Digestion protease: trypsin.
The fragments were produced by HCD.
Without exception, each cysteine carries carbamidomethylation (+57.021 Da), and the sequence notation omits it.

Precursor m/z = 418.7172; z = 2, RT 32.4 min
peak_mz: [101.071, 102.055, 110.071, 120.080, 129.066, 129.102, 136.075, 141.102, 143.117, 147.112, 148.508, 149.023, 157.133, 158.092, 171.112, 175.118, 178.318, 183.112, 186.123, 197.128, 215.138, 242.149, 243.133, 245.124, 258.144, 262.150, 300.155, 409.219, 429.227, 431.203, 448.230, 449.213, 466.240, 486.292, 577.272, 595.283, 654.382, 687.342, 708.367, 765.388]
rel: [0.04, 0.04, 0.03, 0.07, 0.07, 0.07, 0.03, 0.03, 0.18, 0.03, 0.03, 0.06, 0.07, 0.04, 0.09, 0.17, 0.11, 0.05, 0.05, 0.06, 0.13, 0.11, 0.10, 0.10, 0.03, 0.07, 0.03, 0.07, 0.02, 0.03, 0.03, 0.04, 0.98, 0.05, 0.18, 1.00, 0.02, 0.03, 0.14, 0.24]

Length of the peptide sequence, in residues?
It contains 8 residues.

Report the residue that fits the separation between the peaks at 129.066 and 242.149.
A gap of 113.083 fits leucine or isoleucine (L/I), residue mass 113.084.

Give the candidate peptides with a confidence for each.
* AGLEGFSR | secure

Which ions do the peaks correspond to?
101.071 is a2, 102.055 is imm(E), 120.080 is imm(F), 129.066 is b2, 143.117 is int. GL-CO, 158.092 is y1-NH3, 171.112 is int. GL, 175.118 is y1, 215.138 is int. LE-CO, 242.149 is b3, 243.133 is int. LE, 245.124 is y2-NH3, 262.150 is y2, 300.155 is int. GLE, 409.219 is y3, 448.230 is y4-H2O, 449.213 is y4-NH3, 466.240 is y4, 577.272 is y5-H2O, 595.283 is y5, 708.367 is y6, 765.388 is y7

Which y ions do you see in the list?
y1, y2, y3, y4, y5, y6 and y7.

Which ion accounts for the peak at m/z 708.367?
m/z 708.367 corresponds to y6, i.e. the last 6 residues (LEGFSR), charge 1+.

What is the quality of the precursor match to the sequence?
A theoretical m/z of 418.7167 puts the error at +1.2 ppm.